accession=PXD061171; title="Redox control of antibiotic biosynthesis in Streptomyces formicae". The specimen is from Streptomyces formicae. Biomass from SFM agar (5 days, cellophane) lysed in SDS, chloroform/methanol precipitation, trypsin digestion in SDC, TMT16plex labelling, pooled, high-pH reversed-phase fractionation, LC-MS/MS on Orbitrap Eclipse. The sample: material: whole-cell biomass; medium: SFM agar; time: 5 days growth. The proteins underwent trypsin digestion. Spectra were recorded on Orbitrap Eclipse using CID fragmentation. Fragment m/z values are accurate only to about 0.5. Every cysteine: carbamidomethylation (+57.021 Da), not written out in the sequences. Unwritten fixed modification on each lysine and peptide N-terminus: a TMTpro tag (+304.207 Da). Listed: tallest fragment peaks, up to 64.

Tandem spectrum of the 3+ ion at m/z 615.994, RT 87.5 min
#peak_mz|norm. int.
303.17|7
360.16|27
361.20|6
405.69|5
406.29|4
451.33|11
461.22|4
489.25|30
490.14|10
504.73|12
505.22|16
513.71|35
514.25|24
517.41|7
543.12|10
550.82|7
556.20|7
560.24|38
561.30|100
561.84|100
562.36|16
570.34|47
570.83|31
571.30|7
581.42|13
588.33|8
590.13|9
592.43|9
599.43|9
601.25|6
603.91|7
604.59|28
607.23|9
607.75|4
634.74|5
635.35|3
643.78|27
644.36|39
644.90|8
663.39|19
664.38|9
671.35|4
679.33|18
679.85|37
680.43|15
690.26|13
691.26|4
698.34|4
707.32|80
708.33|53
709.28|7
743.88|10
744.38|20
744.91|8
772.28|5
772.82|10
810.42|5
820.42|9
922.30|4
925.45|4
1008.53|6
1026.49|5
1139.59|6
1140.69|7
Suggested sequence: SSLAFDTIFAEGQR [99%]
Mods: only the fixed ones; Molecular formula: C76[13C]7H129N19[15N]2O26; Calculated monoisotopic mass: 1844.9593 Da; Matched intensity: 53%; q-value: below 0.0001; Measured neutral mass: 1844.960 Da; Order taken from the database: S1-A4, Q13-R14
Fragment matches: 303.17 is y2 | 360.16 is y3 | 489.25 is y4 | 560.24 is y5 | 707.32 is y6 | 820.42 is y7 | 663.39 is b4 | 810.42 is b5 | 925.45 is b6 | 1026.49 is b7 | 513.71 is b7^2+ | 1139.59 is b8 | 570.34 is b8^2+ | 643.78 is b9^2+ | 679.85 is b10^2+ | 744.38 is b11^2+ | 772.82 is b12^2+ | 690.26 is y6-NH3 | 1008.53 is b7-H2O | 504.73 is b7-H2O^2+ | 561.30 is b8-H2O^2+ | 451.33 is a2 | 592.43 is y10^2+ or b3 | 361.20 is y3 iso1 | 490.14 is y4 iso1 | 664.38 is b4 iso1 | 691.26 is y6-NH3 iso1